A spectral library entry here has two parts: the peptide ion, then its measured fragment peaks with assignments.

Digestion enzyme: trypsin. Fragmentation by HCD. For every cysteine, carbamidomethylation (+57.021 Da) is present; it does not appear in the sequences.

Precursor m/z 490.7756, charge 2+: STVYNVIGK
110.071;30 116.071;34 120.081;18 129.102;43[y1-H2O] 130.087;21[y1-NH3] 136.076;100[imm Y] 143.082;31 147.113;44[y1]
155.118;6 161.092;32[a2] 171.077;14[b2-H2O] 173.129;39 175.119;12 183.113;8 186.124;13[y2-H2O] 189.088;24[b2]
199.072;6 201.124;51 204.134;51[y2] 214.119;12 226.083;10 229.119;6 237.126;7 242.150;5
244.166;11 245.078;7 246.182;8 247.107;6 249.160;23 252.101;6 270.146;16[b3-H2O] 278.114;19
279.100;7 284.161;7 304.162;6 310.177;6 317.219;35[y3] 377.183;34[int. VYN] 448.257;6 459.736;6
463.218;10 464.292;5 465.292;6 476.251;11[int. VYNV] 477.248;7 482.734;6 530.332;16[y5] 536.327;10
580.274;21 592.277;6 600.272;13 625.274;8 665.368;6 679.343;12 693.395;53[y6] 736.411;11
780.388;16 792.464;25[y7] 800.394;7 801.395;8 867.426;25 878.477;10 963.448;5 964.457;7
Match confidence: 99%